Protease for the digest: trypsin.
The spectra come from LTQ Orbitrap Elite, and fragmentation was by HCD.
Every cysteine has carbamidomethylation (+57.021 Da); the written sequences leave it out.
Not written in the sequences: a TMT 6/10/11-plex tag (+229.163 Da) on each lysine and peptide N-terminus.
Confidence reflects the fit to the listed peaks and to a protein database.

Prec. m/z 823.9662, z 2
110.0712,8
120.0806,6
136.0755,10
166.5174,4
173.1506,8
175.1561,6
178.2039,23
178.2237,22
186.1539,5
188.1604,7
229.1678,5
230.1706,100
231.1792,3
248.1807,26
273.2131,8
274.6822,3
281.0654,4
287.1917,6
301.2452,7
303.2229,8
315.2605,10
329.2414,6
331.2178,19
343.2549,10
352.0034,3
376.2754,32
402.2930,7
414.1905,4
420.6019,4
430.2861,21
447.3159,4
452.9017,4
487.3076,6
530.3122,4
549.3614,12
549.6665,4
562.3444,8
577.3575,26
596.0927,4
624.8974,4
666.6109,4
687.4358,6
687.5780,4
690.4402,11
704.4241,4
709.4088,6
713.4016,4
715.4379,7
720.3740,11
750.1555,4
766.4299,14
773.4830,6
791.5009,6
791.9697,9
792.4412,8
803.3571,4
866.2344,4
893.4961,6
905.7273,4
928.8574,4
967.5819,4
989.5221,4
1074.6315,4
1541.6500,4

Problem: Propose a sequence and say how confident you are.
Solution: TVFLTM[Oxidation]FGEK
Chance of being right: 99%

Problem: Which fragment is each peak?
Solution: 376.28 y1, 562.34 y3, 709.41 y4, 331.22 b1, 430.29 b2, 577.36 b3, 690.44 b4, 487.31 y2-H2O, 792.44 y5-CH4SO, 893.50 y6-CH4SO, 773.48 b5-H2O, 303.22 a1, 402.29 a2, 549.36 a3, 791.97 precursor-CH4SO++, 120.08 imm. F, 230.17 intact tag